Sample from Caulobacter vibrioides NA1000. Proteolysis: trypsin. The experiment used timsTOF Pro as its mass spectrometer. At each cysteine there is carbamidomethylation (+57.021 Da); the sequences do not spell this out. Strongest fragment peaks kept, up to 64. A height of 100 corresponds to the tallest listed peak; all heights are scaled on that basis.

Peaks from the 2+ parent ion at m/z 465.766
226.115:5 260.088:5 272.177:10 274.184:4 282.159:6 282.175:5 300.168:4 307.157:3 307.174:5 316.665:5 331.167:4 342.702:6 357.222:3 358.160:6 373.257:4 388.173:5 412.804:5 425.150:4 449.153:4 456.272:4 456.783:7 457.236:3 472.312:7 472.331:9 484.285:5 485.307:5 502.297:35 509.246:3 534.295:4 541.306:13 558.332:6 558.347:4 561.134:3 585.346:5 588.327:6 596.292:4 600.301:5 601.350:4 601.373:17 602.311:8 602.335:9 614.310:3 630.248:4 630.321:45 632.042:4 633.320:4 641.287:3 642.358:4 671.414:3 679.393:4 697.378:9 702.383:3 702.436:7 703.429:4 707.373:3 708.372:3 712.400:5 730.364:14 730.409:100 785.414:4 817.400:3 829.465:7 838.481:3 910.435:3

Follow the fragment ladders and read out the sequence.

The uncharged mass of the precursor at m/z 465.766 (2+) is 929.517 Da.

y series, C-terminal end first, starting from the mass of water plus a proton (19.018):
y2 274.184: +255.166 = tentatively R + V, order unknown
y3 373.257: +99.073 = V
y4 502.297: +129.040 = E
y5 601.373: +99.076 = V
y6 730.409: +129.036 = E
y7 829.465: +99.056 = V
What is left from the last y ion to MH+: 101.06 = T

What the steps support is TVEVEV<255.166>; they leave the rest open.

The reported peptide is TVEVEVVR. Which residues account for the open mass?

- VR: calculated 255.170, observed 255.166
Peptide mass: 929.518 Da (calculated).

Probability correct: 99%
Fragment annotation: {"274.184": "y2", "358.160": "internal-EVE", "373.257": "y3", "484.285": "y4-H2O", "502.297": "y4", "601.373": "y5", "712.400": "y6-H2O", "730.409": "y6", "829.465": "y7"}